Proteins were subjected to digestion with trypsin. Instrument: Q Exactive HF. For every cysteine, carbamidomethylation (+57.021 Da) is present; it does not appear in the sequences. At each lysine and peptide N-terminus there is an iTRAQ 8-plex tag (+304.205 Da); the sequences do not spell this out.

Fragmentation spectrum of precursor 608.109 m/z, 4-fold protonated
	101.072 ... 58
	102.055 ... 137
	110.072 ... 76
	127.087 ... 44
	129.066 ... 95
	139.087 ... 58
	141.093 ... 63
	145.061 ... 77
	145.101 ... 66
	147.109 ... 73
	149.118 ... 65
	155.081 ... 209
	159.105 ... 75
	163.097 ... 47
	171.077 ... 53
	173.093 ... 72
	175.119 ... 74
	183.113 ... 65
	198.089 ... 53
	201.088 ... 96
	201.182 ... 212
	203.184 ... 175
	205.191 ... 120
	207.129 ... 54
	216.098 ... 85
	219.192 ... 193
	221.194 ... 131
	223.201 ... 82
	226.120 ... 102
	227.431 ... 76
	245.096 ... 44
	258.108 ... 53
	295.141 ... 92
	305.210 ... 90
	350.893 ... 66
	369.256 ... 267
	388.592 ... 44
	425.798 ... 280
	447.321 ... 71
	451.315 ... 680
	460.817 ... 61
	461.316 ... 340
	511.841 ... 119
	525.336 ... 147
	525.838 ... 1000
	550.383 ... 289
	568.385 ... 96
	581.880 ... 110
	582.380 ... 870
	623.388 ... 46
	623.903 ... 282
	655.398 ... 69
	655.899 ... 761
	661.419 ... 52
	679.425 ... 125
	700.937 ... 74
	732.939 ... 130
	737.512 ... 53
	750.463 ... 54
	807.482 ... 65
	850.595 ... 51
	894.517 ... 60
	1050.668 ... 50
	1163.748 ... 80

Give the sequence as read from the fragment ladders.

The precursor has m/z 608.109 and charge 4+, which gives a neutral mass of 2428.407 Da.

For the y series, read from the C-terminus and start from water plus a proton (19.018):
y1 451.315: +432.297 = K(+304.21)
y2 550.383: +99.068 = V
y3 679.425: +129.042 = E
y4 750.463: +71.038 = A
y5 807.482: +57.019 = G
y6 894.517: +87.035 = S
From the final y ion to the full peptide (MH+): 1534.90 = a gap that this step does not resolve

The b series is read from the N-terminus and starts from a proton (1.007):
b1 737.512: +736.505 = K(+304.21) with the terminal +304.21
b2 850.595: +113.083 = L/I
b4 1050.668: +200.073 = a gap, perhaps A + E
b5 1163.748: +113.080 = L/I

Across the two ladders, b 1163.748 to the complement of y 894.517: 372.16 = perhaps W + W

These singly charged ions give only part of the sequence: KL[200.073 Da]L[372.16 Da]SGAEVK. Any L could be I.

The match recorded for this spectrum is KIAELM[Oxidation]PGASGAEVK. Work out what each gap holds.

AE accounts for the 200.073 gap (calc. 200.080).
M[Oxidation]PGA accounts for the 372.16 gap (calc. 372.147).
Peptide mass: 2428.413 Da (calculated).

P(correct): 99%
Peak assignments:
y1: 451.315
y2: 550.383
y3: 679.425
y4: 750.463
y5: 807.482
y6: 894.517
b1: 737.512
b1^2: 369.256
b2: 850.595
b2^2: 425.798
b3^2: 461.316
b4: 1050.668
b4^2: 525.838
b5: 1163.748
b5^2: 582.380
b6^2: 655.899
b8^2: 732.939
y3-18: 661.419
GA-28 internal: 101.072
PG-28 internal: 127.087
GA internal: 129.066
SG internal: 145.061
PG internal: 155.081
GAS internal: 216.098
M[Oxidation]P internal: 245.096
GAE internal: 258.108
E immonium: 102.055
intact tag: 305.210